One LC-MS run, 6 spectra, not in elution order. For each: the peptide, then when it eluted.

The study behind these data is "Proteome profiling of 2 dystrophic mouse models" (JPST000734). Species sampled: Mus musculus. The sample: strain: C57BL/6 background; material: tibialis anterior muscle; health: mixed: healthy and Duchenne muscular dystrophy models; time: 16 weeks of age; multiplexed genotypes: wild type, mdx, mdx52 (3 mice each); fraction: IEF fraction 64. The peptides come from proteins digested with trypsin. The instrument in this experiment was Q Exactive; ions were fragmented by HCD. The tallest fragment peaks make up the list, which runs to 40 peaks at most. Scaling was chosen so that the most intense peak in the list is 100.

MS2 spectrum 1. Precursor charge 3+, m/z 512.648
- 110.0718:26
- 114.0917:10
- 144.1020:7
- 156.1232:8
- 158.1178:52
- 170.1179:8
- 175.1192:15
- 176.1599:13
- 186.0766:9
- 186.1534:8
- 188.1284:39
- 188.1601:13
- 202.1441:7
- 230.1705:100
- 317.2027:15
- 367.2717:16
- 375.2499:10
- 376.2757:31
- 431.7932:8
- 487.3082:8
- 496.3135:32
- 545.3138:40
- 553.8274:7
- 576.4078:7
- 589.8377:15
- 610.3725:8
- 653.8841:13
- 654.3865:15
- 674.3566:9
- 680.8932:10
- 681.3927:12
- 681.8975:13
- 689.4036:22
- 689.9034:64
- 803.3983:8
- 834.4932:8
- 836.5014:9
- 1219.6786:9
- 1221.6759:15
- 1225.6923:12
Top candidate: [+229.1629]-SLDEEK[+229.1629]K[+229.1629] (high)
Fragment assignments:
tag ion: 230.1705
b1: 317.2027
y2++: 367.2717
y1: 376.2757
y3++: 431.7932
y4-H2O++: 487.3082
y4++: 496.3135
b3: 545.3138
y5++: 553.8274
y6++: 610.3725
b4: 674.3566
b5: 803.3983
Elution time: 23.5 minutes

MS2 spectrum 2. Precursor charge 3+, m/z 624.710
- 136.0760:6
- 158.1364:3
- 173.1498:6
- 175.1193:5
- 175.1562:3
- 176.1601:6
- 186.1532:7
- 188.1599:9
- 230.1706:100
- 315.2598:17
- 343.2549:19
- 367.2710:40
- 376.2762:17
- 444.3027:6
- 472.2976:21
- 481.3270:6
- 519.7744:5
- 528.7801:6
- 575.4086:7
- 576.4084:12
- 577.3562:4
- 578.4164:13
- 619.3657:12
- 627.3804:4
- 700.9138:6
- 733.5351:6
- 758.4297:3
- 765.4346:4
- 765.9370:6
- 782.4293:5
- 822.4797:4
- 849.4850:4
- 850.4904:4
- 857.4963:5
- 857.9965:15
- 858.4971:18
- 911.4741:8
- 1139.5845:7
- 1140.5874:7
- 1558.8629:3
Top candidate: [+229.1629]-IEFYELDK[+229.1629]K[+229.1629] (high)
Fragment assignments:
imm. Y: 136.0760
tag ion: 230.1706
a1: 315.2598
b1: 343.2549
y2++: 367.2710
y1: 376.2762
a2: 444.3027
b2: 472.2976
y4++: 481.3270
b3: 619.3657
y6++: 627.3804
y7++: 700.9138
y2: 733.5351
y8++: 765.4346
y8++ isotope: 765.9370
b4: 782.4293
b5: 911.4741
b7: 1139.5845
b7 isotope: 1140.5874
Elution time: 46.5 minutes

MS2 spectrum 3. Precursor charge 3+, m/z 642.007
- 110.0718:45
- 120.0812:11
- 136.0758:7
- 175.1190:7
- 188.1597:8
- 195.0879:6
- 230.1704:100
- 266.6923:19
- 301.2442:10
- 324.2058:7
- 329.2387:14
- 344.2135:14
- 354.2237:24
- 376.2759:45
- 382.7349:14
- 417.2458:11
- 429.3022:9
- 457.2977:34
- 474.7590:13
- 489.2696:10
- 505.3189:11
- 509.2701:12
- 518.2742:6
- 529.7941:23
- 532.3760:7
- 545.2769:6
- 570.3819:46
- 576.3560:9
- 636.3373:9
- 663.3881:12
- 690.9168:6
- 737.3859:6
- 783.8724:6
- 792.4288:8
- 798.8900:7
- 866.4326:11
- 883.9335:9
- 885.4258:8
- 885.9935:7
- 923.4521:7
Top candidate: [+229.1629]-VC[+57.0215]FTEGPQEDRK[+229.1629] (high)
Fragment assignments:
imm. F: 120.0812
tag ion: 230.1704
y2++: 266.6923
a1: 301.2442
y3++: 324.2058
b1: 329.2387
y1: 376.2759
b2: 489.2696
y7++: 529.7941
y2: 532.3760
b3: 636.3373
b4: 737.3859
b5: 866.4326
b6: 923.4521
Elution time: 30.9 minutes

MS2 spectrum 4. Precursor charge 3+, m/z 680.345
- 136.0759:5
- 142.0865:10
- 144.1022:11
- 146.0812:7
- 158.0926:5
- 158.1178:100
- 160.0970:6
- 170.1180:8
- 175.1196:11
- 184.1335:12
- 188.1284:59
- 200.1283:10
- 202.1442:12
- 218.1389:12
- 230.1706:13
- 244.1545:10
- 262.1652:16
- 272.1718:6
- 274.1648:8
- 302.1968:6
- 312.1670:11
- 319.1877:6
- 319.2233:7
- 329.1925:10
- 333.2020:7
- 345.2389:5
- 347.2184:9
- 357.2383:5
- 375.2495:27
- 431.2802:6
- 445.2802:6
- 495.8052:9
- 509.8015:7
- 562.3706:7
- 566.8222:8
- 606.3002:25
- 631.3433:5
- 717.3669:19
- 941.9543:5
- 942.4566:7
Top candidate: [+229.1629]-K[+229.1629]ASGSENEGDYNPGR (high)
Fragment assignments:
imm. Y: 136.0759
y1-NH3: 158.0926
y1: 175.1196
tag ion: 230.1706
y3-NH3: 312.1670
y3: 329.1925
b5++: 445.2802
b6++: 509.8015
b7++: 566.8222
y5: 606.3002
b8++: 631.3433
b10++: 717.3669
Elution time: 17.8 minutes

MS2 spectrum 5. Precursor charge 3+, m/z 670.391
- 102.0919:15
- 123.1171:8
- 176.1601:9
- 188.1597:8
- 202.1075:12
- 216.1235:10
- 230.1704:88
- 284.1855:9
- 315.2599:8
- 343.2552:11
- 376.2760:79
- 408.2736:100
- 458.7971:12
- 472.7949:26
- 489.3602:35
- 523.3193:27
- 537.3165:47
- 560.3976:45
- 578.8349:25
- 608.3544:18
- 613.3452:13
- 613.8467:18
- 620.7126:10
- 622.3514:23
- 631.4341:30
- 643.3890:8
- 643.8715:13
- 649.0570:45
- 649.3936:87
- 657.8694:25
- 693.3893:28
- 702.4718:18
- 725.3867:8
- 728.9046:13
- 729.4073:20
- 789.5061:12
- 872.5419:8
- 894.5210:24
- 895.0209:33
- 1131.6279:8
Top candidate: [+229.1629]-LK[+229.1629]DEEM[+15.9949]SAAAIK[+229.1629] (high)
Fragment assignments:
tag ion: 230.1704
a1: 315.2599
b1: 343.2552
y1: 376.2760
b3++: 408.2736
b4++: 472.7949
y2: 489.3602
b5++: 537.3165
y3: 560.3976
y4: 631.4341
precursor-CH4SO+++: 649.0570
precursor-CH4SO+++ isotope: 649.3936
y5: 702.4718
b9++: 725.3867
y6: 789.5061
y7-CH4SO: 872.5419
Elution time: 34.2 minutes

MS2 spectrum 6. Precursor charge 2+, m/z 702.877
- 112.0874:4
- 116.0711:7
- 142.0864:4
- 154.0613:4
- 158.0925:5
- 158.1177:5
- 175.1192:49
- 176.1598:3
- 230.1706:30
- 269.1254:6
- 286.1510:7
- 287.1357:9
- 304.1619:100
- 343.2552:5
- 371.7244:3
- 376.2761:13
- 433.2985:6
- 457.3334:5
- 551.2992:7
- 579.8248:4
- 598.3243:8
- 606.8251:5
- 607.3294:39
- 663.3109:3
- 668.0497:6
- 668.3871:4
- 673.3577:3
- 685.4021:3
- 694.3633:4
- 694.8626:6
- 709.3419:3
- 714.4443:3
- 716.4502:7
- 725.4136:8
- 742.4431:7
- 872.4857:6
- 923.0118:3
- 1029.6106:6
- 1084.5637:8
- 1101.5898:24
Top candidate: [+229.1629]-LRNEFPDER (high)
Fragment assignments:
imm. R-NH3: 112.0874
y1-NH3: 158.0925
y1: 175.1192
tag ion: 230.1706
y2-H2O: 286.1510
y2-NH3: 287.1357
y2: 304.1619
b1: 343.2552
b4++: 371.7244
b7++: 551.2992
y5: 663.3109
precursor-NH3++: 694.3633
precursor-NH3++ isotope: 694.8626
a4: 714.4443
b4-NH3: 725.4136
b4: 742.4431
b5-NH3: 872.4857
b7-NH3: 1084.5637
b7: 1101.5898
Elution time: 26.3 minutes